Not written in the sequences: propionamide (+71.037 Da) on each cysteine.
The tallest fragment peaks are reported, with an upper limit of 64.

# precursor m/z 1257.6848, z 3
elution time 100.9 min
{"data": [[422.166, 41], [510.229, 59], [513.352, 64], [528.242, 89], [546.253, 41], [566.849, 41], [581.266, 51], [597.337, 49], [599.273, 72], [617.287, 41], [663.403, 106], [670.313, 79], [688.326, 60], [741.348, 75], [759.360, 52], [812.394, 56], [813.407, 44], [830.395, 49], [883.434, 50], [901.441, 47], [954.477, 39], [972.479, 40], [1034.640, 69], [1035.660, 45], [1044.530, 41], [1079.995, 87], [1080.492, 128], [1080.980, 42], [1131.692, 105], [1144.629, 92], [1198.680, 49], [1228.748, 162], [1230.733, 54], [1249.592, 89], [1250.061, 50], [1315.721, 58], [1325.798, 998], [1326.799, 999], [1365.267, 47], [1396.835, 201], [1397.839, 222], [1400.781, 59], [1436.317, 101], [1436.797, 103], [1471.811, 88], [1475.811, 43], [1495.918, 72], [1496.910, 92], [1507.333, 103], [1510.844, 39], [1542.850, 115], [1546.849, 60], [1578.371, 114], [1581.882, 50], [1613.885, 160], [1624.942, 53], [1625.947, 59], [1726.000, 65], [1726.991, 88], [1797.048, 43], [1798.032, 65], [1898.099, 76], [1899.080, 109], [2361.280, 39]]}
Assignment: GSSGASVAAAAAAAVAVVESM[Oxidation]VTATEVAPPPPPVEVPIRK (prob. 90%)
PTMs: oxidation on M21
Monoisotopic mass: 3769.9924 Da
Precursor error: +10.6 ppm
Share of listed intensity explained: 65%
Backbone bonds with an ion: 18 of 39
Species: Homo sapiens
Fragment assignments: 1326.799 = y(12) M+1 | 1325.798 = y(12) | 1397.839 = y(13) M+1 | 1396.835 = y(13) | 1228.748 = y(11) | 663.403 = y(12)²⁺ | 1131.692 = y(10) | 1496.910 = y(14) M+1 | 528.242 = b(7)-H2O | 1726.991 = y(16) M+1 | 670.313 = b(9)-H2O | 1898.099 = y(18) | 741.348 = b(10)-H2O | 1495.918 = y(14) | 599.273 = b(8)-H2O | 1034.640 = y(9) | 1726.000 = y(16) | 513.352 = y(4) | 688.326 = b(9) | 1625.947 = y(15) M+1 | 812.394 = b(11)-H2O | 1624.942 = y(15) | 759.360 = b(10) | 883.434 = b(12)-H2O | 830.395 = b(11) | 901.441 = b(12) | 1797.048 = y(17) | 617.287 = b(8) | 546.253 = b(7) | 972.479 = b(13) | 954.477 = b(13)-H2O

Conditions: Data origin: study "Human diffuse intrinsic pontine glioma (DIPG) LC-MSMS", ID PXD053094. The sample derives from Homo sapiens. The sample: material: anti-Flag immunoprecipitate from whole-cell lysate; extract: Flag affinity pull-down, SDS-PAGE gel bands. Peptides were generated by digestion with trypsin. Note that the data were acquired on Q Exactive HF with HCD fragmentation.